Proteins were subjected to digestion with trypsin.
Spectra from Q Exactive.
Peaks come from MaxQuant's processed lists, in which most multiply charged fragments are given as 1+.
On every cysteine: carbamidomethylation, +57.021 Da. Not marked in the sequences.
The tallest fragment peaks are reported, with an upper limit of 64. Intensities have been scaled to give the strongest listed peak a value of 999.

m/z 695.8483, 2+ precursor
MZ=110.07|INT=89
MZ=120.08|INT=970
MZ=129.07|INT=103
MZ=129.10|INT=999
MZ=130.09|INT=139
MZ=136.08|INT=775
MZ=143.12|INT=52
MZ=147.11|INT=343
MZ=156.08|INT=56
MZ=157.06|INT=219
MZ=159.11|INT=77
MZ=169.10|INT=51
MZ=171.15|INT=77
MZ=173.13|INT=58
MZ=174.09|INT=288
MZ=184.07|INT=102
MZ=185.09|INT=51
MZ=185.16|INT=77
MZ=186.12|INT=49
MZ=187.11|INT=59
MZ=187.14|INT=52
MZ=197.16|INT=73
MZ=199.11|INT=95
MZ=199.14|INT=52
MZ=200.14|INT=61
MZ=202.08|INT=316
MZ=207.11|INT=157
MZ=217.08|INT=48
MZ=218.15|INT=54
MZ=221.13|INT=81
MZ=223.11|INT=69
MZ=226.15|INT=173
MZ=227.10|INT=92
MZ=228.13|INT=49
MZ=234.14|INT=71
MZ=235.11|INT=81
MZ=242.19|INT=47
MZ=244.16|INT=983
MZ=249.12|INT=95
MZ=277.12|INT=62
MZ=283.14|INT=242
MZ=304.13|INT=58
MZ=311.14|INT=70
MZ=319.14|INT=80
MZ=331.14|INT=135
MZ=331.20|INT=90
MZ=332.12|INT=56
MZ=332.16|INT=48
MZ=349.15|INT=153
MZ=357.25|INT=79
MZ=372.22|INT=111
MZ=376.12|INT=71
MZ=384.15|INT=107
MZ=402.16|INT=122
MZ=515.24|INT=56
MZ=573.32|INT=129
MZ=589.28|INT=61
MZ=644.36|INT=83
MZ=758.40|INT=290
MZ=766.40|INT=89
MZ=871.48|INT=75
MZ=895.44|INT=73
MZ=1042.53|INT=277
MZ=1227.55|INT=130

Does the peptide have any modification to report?
None.

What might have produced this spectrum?
- NSFGNLNASEIPK | 99%

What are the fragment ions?
147.11 → y1
244.16 → y2
357.25 → y3
573.32 → y5
644.36 → y6
758.40 → y7
871.48 → y8
1042.53 → y10
202.08 → b2
349.15 → b3
129.10 → y1-H2O
130.09 → y1-NH3
226.15 → y2-H2O
184.07 → b2-H2O
331.14 → b3-H2O
332.12 → b3-NH3
1227.55 → b12-NH3
174.09 → a2
200.14 → internal NL-CO
207.11 → internal SF-CO
217.08 → internal SE
228.13 → internal NL
235.11 → internal SF
319.14 → internal FGN
402.16 → internal NASE
120.08 → F immonium

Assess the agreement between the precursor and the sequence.
Taking 695.8517 as the calculated m/z, the error equals -4.9 ppm.

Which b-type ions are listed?
b2 and b3.